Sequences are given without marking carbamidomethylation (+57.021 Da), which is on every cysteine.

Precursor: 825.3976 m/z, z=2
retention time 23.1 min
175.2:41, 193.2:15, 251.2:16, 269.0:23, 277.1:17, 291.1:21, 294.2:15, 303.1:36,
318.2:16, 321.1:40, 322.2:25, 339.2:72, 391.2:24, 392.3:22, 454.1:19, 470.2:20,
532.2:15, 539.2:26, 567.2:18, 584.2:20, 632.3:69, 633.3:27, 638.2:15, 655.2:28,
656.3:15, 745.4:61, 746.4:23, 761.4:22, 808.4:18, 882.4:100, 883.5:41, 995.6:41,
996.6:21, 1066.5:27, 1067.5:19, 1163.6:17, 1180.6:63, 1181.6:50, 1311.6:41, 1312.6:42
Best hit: NSHMNALHLGSQANR
Certainty: high
Alternative assignments: none in contention
Monoisotopic mass: 1648.7852 Da | Mass error: -2.8 ppm | Protein: Glucose-6-phosphate 1-dehydrogenase (G6PD, P11413) | Protein positions: 122-136 | Residues the ladder does not order: N1-H3, G10-N14
Matched peaks: 175.2: y1, 321.1: b3-18, 339.2: b3, 470.2: b4, 567.2: b5-17, 584.2: b5, 632.3: y6, 633.3: y6 isotope, 638.2: b6-17, 655.2: b6, 745.4: y7, 746.4: y7 isotope, 882.4: y8, 883.5: y8 isotope, 995.6: y9, 996.6: y9 isotope, 1066.5: y10, 1067.5: y10 isotope, 1163.6: y11-17, 1180.6: y11, 1181.6: y11 isotope, 1311.6: y12, 1312.6: y12 isotope

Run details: The sample originates from Homo sapiens. Experimental condition: run type: fraction series; strain: HCCLM3; material: cultured cells; health: hepatocellular carcinoma; medium: DMEM with 10% fetal bovine serum; extract: whole-cell lysate tryptic peptides, high-pH reversed-phase fractionated; fraction: 4. The sample was digested using trypsin. These are HCD spectra acquired on Q Exactive HF. Fragments were measured at unit resolution, so match them within 0.5 m/z.